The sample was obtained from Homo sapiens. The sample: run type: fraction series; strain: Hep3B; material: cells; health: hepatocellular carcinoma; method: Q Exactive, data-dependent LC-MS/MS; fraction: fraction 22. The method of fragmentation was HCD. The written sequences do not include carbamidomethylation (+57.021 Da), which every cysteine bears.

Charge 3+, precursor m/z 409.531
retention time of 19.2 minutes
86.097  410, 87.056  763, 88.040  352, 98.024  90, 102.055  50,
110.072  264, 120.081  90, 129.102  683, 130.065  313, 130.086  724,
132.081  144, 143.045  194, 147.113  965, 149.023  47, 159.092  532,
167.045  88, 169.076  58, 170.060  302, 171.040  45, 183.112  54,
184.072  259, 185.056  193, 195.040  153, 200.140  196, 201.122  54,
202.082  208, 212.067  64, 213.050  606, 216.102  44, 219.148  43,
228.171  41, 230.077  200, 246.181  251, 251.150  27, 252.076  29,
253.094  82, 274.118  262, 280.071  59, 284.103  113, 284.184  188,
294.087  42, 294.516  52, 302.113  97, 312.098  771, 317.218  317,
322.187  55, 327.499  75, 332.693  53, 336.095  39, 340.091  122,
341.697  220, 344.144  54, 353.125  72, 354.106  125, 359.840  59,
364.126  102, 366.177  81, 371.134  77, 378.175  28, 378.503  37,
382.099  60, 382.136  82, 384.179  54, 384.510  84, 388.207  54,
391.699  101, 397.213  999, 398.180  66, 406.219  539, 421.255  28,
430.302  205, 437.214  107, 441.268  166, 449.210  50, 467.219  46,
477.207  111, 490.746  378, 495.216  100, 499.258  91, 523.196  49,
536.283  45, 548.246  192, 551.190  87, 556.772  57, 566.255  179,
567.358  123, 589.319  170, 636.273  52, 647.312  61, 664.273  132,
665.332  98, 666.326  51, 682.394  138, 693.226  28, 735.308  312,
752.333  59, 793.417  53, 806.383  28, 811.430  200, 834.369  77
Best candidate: NN[+0.9840]WEDHLAVK
Assignment confidence: 75%
Could also be: N[+0.9840]NWEDHLAVK [20%]
The doubt is over which residue is modified.
Species: Homo sapiens | Precursor neutral mass: 1225.571 Da
Annotated peaks under the best match: 86.10 L/I immonium, 87.06 a1, 88.04 D immonium, 102.06 E immonium, 110.07 H immonium, 129.10 y1-H2O, 130.09 y1-NH3, 147.11 y1, 159.09 W immonium, 202.08 a2, 212.07 b2-H2O, 213.05 b2-NH3, 228.17 y2-H2O, 230.08 b2, 246.18 y2, 251.15 internal HL, 253.09 internal DH, 274.12 internal N[+0.9840]W-CO, 284.18 y5 2+, 302.11 internal N[+0.9840]W, 317.22 y3, 322.19 internal HLA, 332.69 y6-H2O 2+, 341.70 y6 2+, 364.13 internal EDH-H2O, 366.18 internal DHL, 382.14 internal EDH, 397.21 y7-H2O 2+, 406.22 y7 2+, 421.26 internal HLAV, 430.30 y4, 437.21 internal DHLA, 490.75 y8-NH3 2+, 495.22 internal EDHL, 499.26 y8 2+, 556.77 y9 2+, 567.36 y5, 682.39 y6, 793.42 y7-H2O, 811.43 y7